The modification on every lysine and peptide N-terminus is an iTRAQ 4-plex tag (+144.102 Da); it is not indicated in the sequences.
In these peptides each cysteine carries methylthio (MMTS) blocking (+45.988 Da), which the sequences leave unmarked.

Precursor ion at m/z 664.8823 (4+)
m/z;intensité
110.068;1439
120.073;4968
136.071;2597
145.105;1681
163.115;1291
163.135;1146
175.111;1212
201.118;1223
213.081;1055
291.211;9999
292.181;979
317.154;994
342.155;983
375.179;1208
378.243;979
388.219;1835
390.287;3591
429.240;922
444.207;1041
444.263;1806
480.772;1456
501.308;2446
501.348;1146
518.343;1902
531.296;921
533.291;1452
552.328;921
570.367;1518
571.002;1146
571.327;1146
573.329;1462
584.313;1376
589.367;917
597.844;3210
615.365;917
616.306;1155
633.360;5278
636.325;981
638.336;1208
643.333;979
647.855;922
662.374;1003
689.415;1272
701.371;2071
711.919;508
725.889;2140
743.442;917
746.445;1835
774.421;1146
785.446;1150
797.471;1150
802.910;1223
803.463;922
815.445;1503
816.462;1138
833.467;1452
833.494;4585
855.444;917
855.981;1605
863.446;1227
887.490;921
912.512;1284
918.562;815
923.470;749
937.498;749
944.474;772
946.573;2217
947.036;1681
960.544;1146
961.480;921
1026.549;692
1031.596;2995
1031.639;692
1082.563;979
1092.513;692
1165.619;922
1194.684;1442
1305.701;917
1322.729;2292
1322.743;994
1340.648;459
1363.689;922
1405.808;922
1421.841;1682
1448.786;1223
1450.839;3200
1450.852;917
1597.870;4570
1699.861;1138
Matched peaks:
  291.211 y1+ +K
  390.287 y2+ +V
  518.343 y3+ +Q
  633.360 y4+ +D
  746.445 y5+ +L
  833.494 y6+ +S
  946.573 y7+ +L
  573.329 b4+
  960.544 b6+ +KD
  1031.596 b7+ +A
  1194.684 b8+ +Y
  597.844 b8++
  1322.729 b9+ +Q
  725.889 b10++ +Q
  1597.870 b11+ +F
  855.981 b12++ +L
  912.512 b13++ +L
  501.308 y3-NH3+
  615.365 y4-H2O+
  816.462 y6-NH3+
  1305.701 b9-NH3+
  947.036 b14-H2O++
  444.207 int. SLDQ
Candidate peptides:
  LLSDKDAYQQFLLSLDQVK: confident, 99%
PTMs: only the fixed ones
Molecular formula: C113[13C]9H198N27[15N]3O35
Monoisotopic mass: 2655.4849 Da
Bond coverage: 14 of 18
Precursor neutral mass: 2655.500 Da
Residues whose order the peaks leave open: L1-D4, K5-D6

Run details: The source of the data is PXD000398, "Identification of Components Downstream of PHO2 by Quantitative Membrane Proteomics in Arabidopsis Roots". Origin (species): Arabidopsis thaliana. Recorded for this sample: material: root; fraction: SCX fraction 48. For digestion, trypsin was used. The measurements were made on TripleTOF 5600.